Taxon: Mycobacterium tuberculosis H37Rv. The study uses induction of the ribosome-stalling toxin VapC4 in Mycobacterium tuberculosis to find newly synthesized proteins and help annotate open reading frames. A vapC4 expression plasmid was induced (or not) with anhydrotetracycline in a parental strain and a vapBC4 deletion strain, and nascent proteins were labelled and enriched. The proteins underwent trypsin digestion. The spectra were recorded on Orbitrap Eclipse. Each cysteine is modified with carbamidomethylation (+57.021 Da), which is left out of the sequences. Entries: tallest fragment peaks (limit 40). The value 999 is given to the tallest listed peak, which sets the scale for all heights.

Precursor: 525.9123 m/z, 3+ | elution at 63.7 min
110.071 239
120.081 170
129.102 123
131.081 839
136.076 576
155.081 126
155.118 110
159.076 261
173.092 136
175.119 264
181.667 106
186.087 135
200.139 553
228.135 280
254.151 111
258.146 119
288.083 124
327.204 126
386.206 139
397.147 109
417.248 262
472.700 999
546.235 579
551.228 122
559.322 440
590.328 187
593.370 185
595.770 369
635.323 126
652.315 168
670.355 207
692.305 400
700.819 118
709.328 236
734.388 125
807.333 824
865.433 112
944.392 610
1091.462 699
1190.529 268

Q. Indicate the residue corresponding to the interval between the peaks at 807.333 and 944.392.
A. The step is 137.059; histidine (H) has residue mass 137.059 and matches it.

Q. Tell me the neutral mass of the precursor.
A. 1574.715 Da, obtained as 3 × (m/z − 1.00728).

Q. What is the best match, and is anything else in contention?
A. SANIVFHDCDLER
Conf.: near certain, 99%
Lower-ranked matches: -

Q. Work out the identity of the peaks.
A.
m/z 175.119: y1+
m/z 417.248: y3+
m/z 692.305: y5+
m/z 807.333: y6+
m/z 944.392: y7+
m/z 472.700: y7++
m/z 1091.462: y8+
m/z 546.235: y8++
m/z 1190.529: y9+
m/z 595.770: y9++
m/z 652.315: y10++
m/z 709.328: y11++
m/z 159.076: b2+
m/z 386.206: b4+
m/z 700.819: y11-NH3++
m/z 131.081: a2+
m/z 186.087: int(AN)
m/z 200.139: int(NI-CO)
m/z 228.135: int(NI)
m/z 327.204: int(NIV)
m/z 110.071: H immonium
m/z 120.081: F immonium

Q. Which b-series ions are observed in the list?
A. b2 and b4.

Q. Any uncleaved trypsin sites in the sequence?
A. None were missed.